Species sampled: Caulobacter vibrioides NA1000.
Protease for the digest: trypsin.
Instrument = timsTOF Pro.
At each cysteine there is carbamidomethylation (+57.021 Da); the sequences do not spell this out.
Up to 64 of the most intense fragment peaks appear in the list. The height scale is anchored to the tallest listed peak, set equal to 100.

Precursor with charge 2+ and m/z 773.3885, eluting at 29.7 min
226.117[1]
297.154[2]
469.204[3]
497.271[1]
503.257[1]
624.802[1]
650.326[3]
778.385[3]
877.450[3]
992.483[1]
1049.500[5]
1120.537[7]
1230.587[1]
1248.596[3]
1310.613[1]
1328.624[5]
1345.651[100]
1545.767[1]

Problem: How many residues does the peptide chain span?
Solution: 14 residues.

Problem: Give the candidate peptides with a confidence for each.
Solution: SIPQAGDVQFQEAR
Posterior probability: 99%
Runners-up: -

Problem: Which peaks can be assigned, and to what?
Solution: 226.12 -> internal PQ | 297.15 -> internal PQA | 469.20 -> internal PQAGD | 497.27 -> b(5) | 503.26 -> y(4) | 624.80 -> y(11)++ | 650.33 -> y(5) | 778.39 -> y(6) | 877.45 -> y(7) | 992.48 -> y(8) | 1049.50 -> y(9) | 1120.54 -> y(10) | 1230.59 -> y(11)-H2O | 1248.60 -> y(11) | 1328.62 -> y(12)-NH3 | 1345.65 -> y(12) | 1545.77 -> precursor

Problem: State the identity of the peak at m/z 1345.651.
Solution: m/z 1345.651 corresponds to y(12), i.e. the last 12 residues (PQAGDVQFQEAR), charge 1+.

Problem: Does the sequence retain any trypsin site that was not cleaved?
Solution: Missed sites: 0.

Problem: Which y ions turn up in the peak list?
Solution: y4, y5, y6, y7, y8, y9, y10, y11 and y12.

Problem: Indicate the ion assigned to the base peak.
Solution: m/z 1345.651 corresponds to y(12), i.e. the last 12 residues (PQAGDVQFQEAR), charge 1+.